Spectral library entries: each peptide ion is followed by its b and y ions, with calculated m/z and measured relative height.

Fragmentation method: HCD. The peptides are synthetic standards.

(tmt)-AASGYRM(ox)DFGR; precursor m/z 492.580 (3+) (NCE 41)
175.119/39 "y1"
232.140/11 "y2"
301.207/17 "b1"
372.244/19 "b2"
379.209/100 "y3"
418.235/12 "b6 2+"
459.276/19 "b3"
494.236/17 "y4"
516.298/49 "b4"
549.266/4 "b8 2+"
641.271/1 "y5"
679.361/13 "b5"
1097.525/1 "b8"

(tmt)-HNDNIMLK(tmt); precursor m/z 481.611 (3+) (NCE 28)
241.140/2 "b2 2+"
245.184/3 "y2 2+"
298.653/20 "b3 2+"
310.704/4 "y3 2+"
355.675/100 "b4 2+"
367.229/3 "b1"
376.276/39 "y1"
412.217/41 "b5 2+"
477.737/2 "b6 2+"
481.272/2 "b2"
489.360/48 "y2"
596.299/3 "b3"
620.400/28 "y3"
710.342/14 "b4"
733.484/2 "y4"
823.426/6 "b5"
954.466/1 "b6"

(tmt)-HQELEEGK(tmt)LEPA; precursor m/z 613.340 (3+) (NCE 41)
184.118/3 "b1 2+"
187.108/85 "y2"
248.147/39 "b2 2+"
312.669/100 "b3 2+"
367.229/62 "b1"
369.211/23 "b4 2+"
433.732/13 "b5 2+"
495.288/30 "b2"
498.253/2 "b6 2+"
526.764/2 "b7 2+"
624.330/62 "b3"
705.393/29 "b8 2+"
737.414/15 "b4"
761.935/9 "b9 2+"
826.456/11 "b10 2+"
843.514/3 "y6"
866.457/10 "b5"
972.556/2 "y7"
995.500/3 "b6"
1052.521/2 "b7"

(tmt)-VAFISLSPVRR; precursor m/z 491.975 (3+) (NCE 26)
175.119/63 "y1"
264.174/39 "y4 2+"
307.690/39 "y5 2+"
329.239/12 "b1"
331.220/6 "y2"
364.232/18 "y6 2+"
400.276/27 "b2"
407.748/18 "y7 2+"
430.288/5 "y3"
464.290/6 "y8 2+"
527.341/66 "y4"
547.344/77 "b3"
573.343/28 "y10 2+"
614.373/48 "y5"
650.403/53 "b10 2+"
660.428/100 "b4"
727.457/8 "y6"
747.460/80 "b5"
814.489/15 "y7"
860.544/15 "b6"
947.576/19 "b7"

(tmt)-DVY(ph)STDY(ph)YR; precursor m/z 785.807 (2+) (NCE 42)
175.119/100 "y1"
338.182/20 "y2"
345.197/85 "b1"
444.266/35 "b2"
564.178/9 "y7 2+"
581.212/58 "y3"
687.295/26 "b3"
696.239/6 "y4"
774.327/7 "b4"
797.287/5 "y5"
875.375/4 "b5"
884.319/7 "y6"
990.402/34 "b6"
1127.348/4 "y7"
1226.417/9 "y8"

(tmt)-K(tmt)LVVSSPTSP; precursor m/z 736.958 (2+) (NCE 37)
116.071/37 "y1"
203.103/45 "y2"
304.150/4 "y3"
401.203/16 "y4"
488.235/2 "y5"
493.344/66 "b5 2+"
536.860/100 "b6 2+"
585.387/4 "b7 2+"
587.428/28 "b1"
635.910/62 "b8 2+"
679.426/17 "b9 2+"
700.512/20 "b2"
799.581/35 "b3"
898.649/29 "b4"
985.681/24 "b5"
1072.713/28 "b6"
1270.813/3 "b8"

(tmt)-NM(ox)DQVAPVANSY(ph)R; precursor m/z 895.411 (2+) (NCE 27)
175.119/6 "y1"
344.213/6 "b1"
418.149/3 "y2"
491.249/2 "b2"
505.181/3 "y3"
606.275/35 "b3"
619.224/7 "y4"
690.261/10 "y5"
734.334/4 "b4"
833.402/17 "b5"
886.382/100 "y7"
904.440/35 "b6"
957.419/20 "y8"
1056.487/3 "y9"
1100.561/5 "b8"
1171.598/4 "b9"
1184.546/9 "y10"
1446.608/3 "y12"

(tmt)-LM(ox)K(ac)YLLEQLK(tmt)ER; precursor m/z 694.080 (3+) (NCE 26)
175.119/58 "y1"
304.162/5 "y2"
330.701/11 "b3 2+"
331.213/4 "y3 2+"
343.254/29 "b1"
387.755/5 "y4 2+"
412.233/18 "b4 2+"
451.785/100 "y5 2+"
468.775/13 "b5 2+"
490.290/2 "b2"
516.306/7 "y6 2+"
572.848/10 "y7 2+"
589.838/4 "b7 2+"
629.390/10 "y8 2+"
660.395/7 "b3"
661.419/5 "y3"
710.410/3 "b9 2+"
710.922/8 "y9 2+"
823.459/9 "b4"
869.492/7 "y11 2+"
889.039/3 "b10 2+"
936.543/8 "b5"
953.560/26 "b11 2+"
1031.605/3 "y6"
1049.627/4 "b6"
1178.669/4 "b7"

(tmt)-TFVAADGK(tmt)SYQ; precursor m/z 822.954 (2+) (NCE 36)
147.076/6 "y1"
310.140/2 "y2"
331.218/83 "b1"
478.286/96 "b2"
577.355/78 "b3"
624.871/28 "b8 2+"
648.392/52 "b4"
668.387/28 "b9 2+"
719.429/22 "b5"
749.919/19 "b10 2+"
754.430/9 "y4"
811.451/100 "y5"
834.456/78 "b6"
891.477/9 "b7"
926.478/26 "y6"
997.515/26 "y7"
1068.552/44 "y8"
1167.621/19 "y9"
1314.689/22 "y10"